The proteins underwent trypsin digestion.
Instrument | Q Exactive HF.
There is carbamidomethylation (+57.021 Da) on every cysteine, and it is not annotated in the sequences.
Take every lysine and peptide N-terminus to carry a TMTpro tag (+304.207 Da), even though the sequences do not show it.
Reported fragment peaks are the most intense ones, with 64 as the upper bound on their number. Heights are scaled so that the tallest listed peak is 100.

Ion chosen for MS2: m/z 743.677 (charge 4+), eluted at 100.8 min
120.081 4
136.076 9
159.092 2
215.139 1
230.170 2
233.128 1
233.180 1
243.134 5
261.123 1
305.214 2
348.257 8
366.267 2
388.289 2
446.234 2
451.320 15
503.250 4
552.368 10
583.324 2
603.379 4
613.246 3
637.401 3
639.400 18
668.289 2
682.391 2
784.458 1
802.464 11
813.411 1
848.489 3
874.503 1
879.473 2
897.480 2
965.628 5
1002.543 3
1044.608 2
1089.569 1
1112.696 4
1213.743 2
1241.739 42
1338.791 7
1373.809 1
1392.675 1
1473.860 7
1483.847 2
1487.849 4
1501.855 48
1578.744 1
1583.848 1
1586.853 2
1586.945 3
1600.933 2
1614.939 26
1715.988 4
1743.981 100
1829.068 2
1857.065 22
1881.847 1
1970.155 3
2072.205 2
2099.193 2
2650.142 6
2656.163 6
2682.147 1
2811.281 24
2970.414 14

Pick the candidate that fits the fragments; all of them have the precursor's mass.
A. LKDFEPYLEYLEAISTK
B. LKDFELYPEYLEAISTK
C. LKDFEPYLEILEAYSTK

LKDFEPYLEILEAYSTK, labeled C. Compare the matched b and y ions: 10 for A, 8 for B and 15 for C.

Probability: 99%
Marked peaks: 451.320: y1 | 552.368: y2 | 639.400: y3 | 802.464: y4 | 1002.543: y6 | 965.628: b3 | 1112.696: b4 | 1241.739: b5 | 1338.791: b6 | 1501.855: b7 | 1614.939: b8 | 1743.981: b9 | 1857.065: b10 | 1970.155: b11 | 2099.193: b12 | 784.458: y4-H2O | 1483.847: b7-H2O | 1213.743: a5 | 1473.860: a7 | 1586.945: a8 | 1715.988: a9 | 1829.068: a10 | 215.139: int. LE-CO | 233.128: int. PY-CO | 243.134: int. LE | 261.123: int. PY | 503.250: int. EPYL | 120.081: immonium F | 136.076: immonium Y | 305.214: whole tag